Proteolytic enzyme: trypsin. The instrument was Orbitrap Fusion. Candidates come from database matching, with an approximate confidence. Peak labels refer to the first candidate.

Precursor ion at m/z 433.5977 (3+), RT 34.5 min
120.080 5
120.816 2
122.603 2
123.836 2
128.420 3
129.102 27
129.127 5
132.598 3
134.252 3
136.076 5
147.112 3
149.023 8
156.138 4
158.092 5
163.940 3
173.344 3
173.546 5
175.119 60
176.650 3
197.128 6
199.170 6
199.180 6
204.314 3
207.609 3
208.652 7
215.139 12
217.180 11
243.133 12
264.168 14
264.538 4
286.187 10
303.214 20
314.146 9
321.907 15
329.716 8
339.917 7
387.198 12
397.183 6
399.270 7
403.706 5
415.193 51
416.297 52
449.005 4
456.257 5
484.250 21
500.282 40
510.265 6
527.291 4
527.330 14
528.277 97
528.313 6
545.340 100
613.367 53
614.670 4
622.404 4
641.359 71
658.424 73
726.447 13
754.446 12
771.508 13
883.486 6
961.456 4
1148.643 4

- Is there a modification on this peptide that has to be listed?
  No.

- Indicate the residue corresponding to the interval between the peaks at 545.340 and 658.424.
  The spacing comes out at 113.084. That corresponds to leucine or isoleucine (L/I), residue mass 113.084.

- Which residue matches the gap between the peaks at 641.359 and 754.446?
  Between the peaks lies a gap of 113.087, matching leucine or isoleucine (L/I), for which the residue mass is 113.084.

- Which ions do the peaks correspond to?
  [(158.092, "y1-NH3"), (175.119, "y1"), (208.652, "y3 2+"), (215.139, "a2"), (243.133, "b2"), (264.168, "y4-H2O 2+"), (286.187, "y2-NH3"), (303.214, "y2"), (329.716, "y5 2+"), (399.270, "y3-NH3"), (416.297, "y3"), (527.330, "y4-H2O"), (528.277, "internal ELER"), (528.313, "y4-NH3"), (545.340, "y4"), (613.367, "a5"), (641.359, "b5"), (658.424, "y5"), (726.447, "a6"), (754.446, "b6"), (883.486, "b7")]

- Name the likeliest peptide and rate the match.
  LELERLELKR
Confidence: 90%
Also possible: LELRELELKR [10%]
Two adjacent residues could be the other way round.

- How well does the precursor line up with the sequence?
  With a calculated m/z of 433.5979, the error comes to -0.4 ppm.

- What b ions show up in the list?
  b2, b5, b6 and b7.

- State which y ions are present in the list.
  y1, y2, y3, y4 and y5.